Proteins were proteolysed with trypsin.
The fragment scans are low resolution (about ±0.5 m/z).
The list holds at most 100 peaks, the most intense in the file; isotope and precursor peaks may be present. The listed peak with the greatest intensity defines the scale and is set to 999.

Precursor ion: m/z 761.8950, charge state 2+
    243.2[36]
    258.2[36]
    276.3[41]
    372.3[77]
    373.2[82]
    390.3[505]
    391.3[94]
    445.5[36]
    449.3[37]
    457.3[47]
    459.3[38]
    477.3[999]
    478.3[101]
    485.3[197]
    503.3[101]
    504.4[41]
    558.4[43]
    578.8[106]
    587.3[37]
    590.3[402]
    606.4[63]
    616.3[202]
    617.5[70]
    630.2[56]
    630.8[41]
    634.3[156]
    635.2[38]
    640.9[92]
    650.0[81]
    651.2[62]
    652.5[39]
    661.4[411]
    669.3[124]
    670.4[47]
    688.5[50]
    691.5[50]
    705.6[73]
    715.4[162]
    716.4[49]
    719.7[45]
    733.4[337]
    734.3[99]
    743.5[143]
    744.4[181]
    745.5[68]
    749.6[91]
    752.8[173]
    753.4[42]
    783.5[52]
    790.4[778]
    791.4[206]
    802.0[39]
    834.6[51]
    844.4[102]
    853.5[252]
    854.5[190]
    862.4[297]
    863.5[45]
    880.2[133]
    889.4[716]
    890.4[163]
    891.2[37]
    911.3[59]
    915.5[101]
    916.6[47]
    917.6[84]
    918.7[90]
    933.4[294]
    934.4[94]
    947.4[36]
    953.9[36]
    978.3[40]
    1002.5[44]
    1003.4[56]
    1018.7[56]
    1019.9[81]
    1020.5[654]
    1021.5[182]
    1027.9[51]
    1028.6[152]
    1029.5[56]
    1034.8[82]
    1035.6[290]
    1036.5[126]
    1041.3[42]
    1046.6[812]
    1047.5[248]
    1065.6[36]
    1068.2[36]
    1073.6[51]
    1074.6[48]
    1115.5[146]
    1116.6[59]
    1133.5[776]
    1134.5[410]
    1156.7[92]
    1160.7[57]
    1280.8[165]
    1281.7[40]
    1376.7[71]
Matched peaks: {"477.3": "y4", "1046.6": "b9", "790.4": "y7", "1133.5": "y10", "889.4": "y8", "1020.5": "y9", "390.3": "y3 or b3", "661.4": "y6", "1134.5": "y10 iso1", "590.3": "y5", "733.4": "b6", "862.4": "b7", "933.4": "b8", "1047.5": "b9 iso1", "791.4": "y7 iso1", "616.3": "b5-H2O", "485.3": "b4-H2O", "1021.5": "y9 iso1", "752.8": "precursor-H2O 2+", "1280.8": "y11", "890.4": "y8 iso1", "715.4": "b6-H2O", "634.3": "b5", "1028.6": "b9-H2O", "1115.5": "b10-H2O or y10-H2O", "844.4": "b7-H2O", "478.3": "y4 iso1", "503.3": "b4", "915.5": "b8-H2O", "734.3": "b6 iso1", "934.4": "b8 iso1", "640.9": "y11 2+", "373.2": "y3-NH3 or b3-NH3", "1376.7": "b12", "617.5": "b5-H2O iso1", "606.4": "a5", "1029.5": "b9-H2O iso1", "1003.4": "y9-NH3", "716.4": "b6-H2O iso1", "916.6": "b8-H2O iso1", "863.5": "b7 iso1", "1002.5": "y9-H2O", "504.4": "b4 iso1", "1281.7": "y11 iso1", "635.2": "b5 iso1", "243.2": "b2", "258.2": "y2-H2O"}
ID: ELFLMVEAISNEK
Probability correct: 0.99
Modified residues: none | Elemental formula: C68H111N15O22S | Error: +0.4 ppm | Intensity explained: 74% | Measured neutral mass: 1521.775 Da | Residues the ladder does not order: E1-L2, S10-E12